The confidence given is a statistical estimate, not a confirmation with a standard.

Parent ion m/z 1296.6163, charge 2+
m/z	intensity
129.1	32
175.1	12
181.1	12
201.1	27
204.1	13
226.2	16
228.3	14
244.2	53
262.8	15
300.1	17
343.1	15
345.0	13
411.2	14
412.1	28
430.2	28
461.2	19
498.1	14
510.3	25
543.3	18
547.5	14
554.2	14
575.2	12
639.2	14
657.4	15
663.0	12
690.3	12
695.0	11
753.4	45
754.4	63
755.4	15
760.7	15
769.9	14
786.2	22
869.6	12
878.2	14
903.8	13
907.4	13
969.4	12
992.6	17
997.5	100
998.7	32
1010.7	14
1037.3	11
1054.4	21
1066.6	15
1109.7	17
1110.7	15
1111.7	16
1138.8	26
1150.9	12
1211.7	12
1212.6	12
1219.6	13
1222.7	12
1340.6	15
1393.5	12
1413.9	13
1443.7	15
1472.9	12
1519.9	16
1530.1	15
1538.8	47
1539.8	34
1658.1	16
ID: DINSYNCDEPTETLPFPIIADPK (probable, 90%)
Mods: none
Formula: C115H174N26O40S
Calculated monoisotopic mass: 2591.2101 Da
Precursor error: +3.1 ppm
Explained intensity: 45%
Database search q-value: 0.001
Order not fixed by the main ion series: D1-N3, S4-E9, P10-T11, P15-F16, P17-I18, I19-D21, P22-K23
Peak assignments: 244.2 y2, 543.3 y5, 753.4 y7, 997.5 y9, 1110.7 y10, 1211.7 y11, 1340.6 y12, 1538.8 y14, 769.9 y14++, 343.1 b3, 1054.4 b9, 129.1 y1-H2O, 226.2 y2-H2O, 575.2 b5-H2O, 690.3 b6-NH3, 907.4 b8-H2O, 1037.3 b9-NH3, 201.1 a2, 430.2 y4 or b4, 998.7 y9 isotope, 1539.8 y14 isotope

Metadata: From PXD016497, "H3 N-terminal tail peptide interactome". Organism: Xenopus laevis. The sample: material: egg extract; extract: biotinylated H3.3 N-terminal tail peptide pull-down, streptavidin beads. The digestion used trypsin. Instrument: Orbitrap Fusion (fragmentation by HCD). Fragments were measured at unit resolution, so match them within 0.5 m/z.